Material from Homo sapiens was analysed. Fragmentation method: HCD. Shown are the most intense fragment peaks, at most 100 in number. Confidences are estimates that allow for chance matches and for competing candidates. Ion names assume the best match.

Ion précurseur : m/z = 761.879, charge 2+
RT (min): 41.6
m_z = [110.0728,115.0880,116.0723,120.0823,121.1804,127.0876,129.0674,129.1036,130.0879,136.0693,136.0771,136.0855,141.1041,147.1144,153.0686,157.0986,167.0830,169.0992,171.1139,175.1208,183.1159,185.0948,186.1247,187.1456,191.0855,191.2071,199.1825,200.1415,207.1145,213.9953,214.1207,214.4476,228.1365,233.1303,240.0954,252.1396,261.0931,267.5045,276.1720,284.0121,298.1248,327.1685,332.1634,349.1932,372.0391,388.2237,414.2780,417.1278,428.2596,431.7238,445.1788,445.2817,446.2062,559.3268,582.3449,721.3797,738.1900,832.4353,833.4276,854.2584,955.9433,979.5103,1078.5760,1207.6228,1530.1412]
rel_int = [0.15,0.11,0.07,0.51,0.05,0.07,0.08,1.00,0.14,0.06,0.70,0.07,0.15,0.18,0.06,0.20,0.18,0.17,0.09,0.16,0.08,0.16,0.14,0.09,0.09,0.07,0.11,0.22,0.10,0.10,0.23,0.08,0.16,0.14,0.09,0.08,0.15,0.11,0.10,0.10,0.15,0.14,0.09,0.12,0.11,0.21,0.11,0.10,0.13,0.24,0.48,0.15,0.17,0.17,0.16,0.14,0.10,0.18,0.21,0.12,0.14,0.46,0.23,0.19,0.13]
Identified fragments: y(1) +K at 147.1144 | y(4) +QGL at 445.2817 | y(5) +H at 582.3449 | y(7) +SY at 832.4353 | y(8) +F at 979.5103 | y(9) +V at 1078.5760 | y(10) +E at 1207.6228 | b(2) +PS at 185.0948 | b(4) +ME at 445.1788 | y(1)-H2O at 129.1036 | y(1)-NH3 at 130.0879 | y(4)-NH3 at 428.2596 | b(2)-H2O at 167.0830 | b(3)-H2O at 298.1248 | a(2) at 157.0986 | imm H at 110.0728 | imm F at 120.0823 | imm Y at 136.0771
ID: PSMEVFSYHQGLK
Certainty: 99%
Also possible: none close
Modified residues: none
Molecular formula: C69H103N17O20S
Theoretical neutral mass: 1521.7286 Da
Residues whose order the peaks leave open: P1-S2, S7-Y8, Q10-L12